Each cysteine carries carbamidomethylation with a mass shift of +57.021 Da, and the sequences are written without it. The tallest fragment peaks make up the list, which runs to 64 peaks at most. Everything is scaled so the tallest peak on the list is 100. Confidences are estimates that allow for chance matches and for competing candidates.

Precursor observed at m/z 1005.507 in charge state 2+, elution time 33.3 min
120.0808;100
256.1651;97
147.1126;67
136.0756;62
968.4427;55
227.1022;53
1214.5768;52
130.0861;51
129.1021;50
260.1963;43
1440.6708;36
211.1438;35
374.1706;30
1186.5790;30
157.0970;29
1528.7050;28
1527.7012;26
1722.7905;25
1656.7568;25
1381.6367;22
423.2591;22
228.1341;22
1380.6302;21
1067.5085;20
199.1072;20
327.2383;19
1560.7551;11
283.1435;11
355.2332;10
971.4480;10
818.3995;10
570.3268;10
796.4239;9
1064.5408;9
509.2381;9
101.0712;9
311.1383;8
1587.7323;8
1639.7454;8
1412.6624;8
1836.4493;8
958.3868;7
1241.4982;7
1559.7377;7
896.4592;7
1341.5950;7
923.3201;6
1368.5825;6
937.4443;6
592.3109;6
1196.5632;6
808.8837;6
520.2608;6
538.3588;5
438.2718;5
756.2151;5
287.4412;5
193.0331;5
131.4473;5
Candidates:
1. VGVVQFSNDVFPEFYLK, carrying a sodium ion in place of a proton (+21.982 Da) at an undetermined site (90%)
Organism: Homo sapiens
Matched peaks:
ion	m/z
Q immonium	101.07
F immonium	120.08
a2	129.10
y1-NH3	130.09
Y immonium	136.08
y1	147.11
b2	157.10
PE-CO internal	199.11
PE internal	227.10
VQ internal	228.13
b3	256.17
y2	260.20
FY-CO internal	283.14
FY internal	311.14
a4	327.24
b4	355.23
FPE internal	374.17
y3	423.26
y4	570.33
y6	796.42
b9	968.44
b10	1067.51
a11	1186.58
b11-H2O	1196.56
b11	1214.58
y11	1380.63
y11 isotope	1381.64
b13	1440.67
y12	1527.70
y12 isotope	1528.71
a14	1559.74
b14	1587.73

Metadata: Organism: Homo sapiens. Proteolytic enzyme: trypsin. MS/MS acquired on Q Exactive.